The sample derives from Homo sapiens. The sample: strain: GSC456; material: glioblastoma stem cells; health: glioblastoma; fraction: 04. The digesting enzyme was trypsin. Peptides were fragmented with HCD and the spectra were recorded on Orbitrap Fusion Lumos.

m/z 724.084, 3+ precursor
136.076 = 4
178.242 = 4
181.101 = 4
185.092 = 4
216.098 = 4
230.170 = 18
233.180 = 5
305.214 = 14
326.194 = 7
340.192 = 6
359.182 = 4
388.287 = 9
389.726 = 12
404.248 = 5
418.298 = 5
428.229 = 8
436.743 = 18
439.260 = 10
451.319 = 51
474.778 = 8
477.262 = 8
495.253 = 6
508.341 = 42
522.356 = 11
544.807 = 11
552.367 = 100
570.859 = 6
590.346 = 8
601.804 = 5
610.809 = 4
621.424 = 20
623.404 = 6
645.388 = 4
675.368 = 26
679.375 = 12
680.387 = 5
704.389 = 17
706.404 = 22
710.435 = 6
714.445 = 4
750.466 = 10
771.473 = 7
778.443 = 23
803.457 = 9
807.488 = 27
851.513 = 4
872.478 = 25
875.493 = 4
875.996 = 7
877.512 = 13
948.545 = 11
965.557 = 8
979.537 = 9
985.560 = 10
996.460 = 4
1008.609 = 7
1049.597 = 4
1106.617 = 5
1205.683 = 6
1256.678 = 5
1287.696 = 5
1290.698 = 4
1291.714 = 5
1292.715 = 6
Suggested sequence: [TMTpro]-AM[Oxidation]GVVVATGVNTEIGK[TMTpro]
Estimated confidence: confident, 99%
Elemental formula: C82[13C]14H166N20[15N]4O29S
Monoisotopic mass: 2169.2324 Da
Explained intensity: 31%
Cleavages seen: 12 of 15
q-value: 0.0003
Protein's organism: Homo sapiens
Order taken from the database: A1-V4
Peak assignments:
m/z 305.214: tag ion
m/z 451.319: y1
m/z 508.341: y2
m/z 621.424: y3
m/z 679.375: b4
m/z 714.445: b5-CH4SO
m/z 750.466: y4
m/z 778.443: b5
m/z 851.513: y5
m/z 877.512: b6
m/z 948.545: b7
m/z 965.557: y6
m/z 1049.597: b8
m/z 1106.617: b9
m/z 1205.683: b10